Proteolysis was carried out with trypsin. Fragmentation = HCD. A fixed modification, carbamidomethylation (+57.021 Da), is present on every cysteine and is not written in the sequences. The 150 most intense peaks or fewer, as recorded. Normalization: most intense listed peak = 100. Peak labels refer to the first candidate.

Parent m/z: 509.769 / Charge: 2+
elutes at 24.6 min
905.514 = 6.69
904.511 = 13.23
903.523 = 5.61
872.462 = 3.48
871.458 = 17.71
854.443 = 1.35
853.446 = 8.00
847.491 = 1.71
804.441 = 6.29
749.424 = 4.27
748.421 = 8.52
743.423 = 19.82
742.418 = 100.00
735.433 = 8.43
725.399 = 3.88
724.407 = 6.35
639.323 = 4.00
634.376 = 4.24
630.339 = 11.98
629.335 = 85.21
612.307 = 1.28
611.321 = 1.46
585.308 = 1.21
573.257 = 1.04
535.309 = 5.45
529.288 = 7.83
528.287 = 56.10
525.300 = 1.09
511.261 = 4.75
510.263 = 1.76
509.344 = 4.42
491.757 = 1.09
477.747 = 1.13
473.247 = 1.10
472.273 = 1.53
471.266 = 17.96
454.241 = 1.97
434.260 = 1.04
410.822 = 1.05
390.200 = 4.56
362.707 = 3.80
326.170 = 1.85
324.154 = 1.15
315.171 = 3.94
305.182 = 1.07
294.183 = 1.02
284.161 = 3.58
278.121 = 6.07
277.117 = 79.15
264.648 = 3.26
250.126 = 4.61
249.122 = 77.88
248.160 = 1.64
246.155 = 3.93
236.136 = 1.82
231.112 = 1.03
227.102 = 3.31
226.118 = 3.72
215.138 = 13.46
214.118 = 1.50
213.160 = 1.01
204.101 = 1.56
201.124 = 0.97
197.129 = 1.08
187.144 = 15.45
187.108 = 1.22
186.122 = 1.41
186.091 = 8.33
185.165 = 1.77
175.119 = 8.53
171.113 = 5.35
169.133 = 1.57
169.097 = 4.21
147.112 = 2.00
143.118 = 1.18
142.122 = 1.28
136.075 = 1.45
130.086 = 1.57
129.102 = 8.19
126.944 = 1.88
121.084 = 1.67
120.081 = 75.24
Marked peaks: 175.119 y1+ +R, 246.155 y2+ +A, 471.266 y4+ +PQ, 236.136 y4++, 528.287 y5+ +G, 264.648 y5++, 629.335 y6+ +T, 315.171 y6++, 742.418 y7+ +L, 871.458 y8+ +E, 277.117 b2+ +FE, 390.200 b3+ +L, 454.241 y4-NH3+, 611.321 y6-H2O+, 612.307 y6-NH3+, 724.407 y7-H2O+, 362.707 y7-H2O++, 853.446 y8-H2O+, 249.122 a2+, 187.144 internal LT-CO, 197.129 internal LT-H2O, 215.138 internal LT, 226.118 internal PQ, 120.081 imm(F), 121.084 imm(F) iso1, 250.126 a2+ iso1, 278.121 b2+ iso1, 472.273 y4+ iso1, 529.288 y5+ iso1, 630.339 y6+ iso1, 743.423 y7+ iso1, 854.443 y8-H2O+ iso1, 872.462 y8+ iso1
Rank 1: FELTGPQAR [0.99]
Modifications: none; Monoisotopic mass: 1017.5243 Da; Neutral mass: 1017.523 Da; Order not fixed by the main ion series: P6-Q7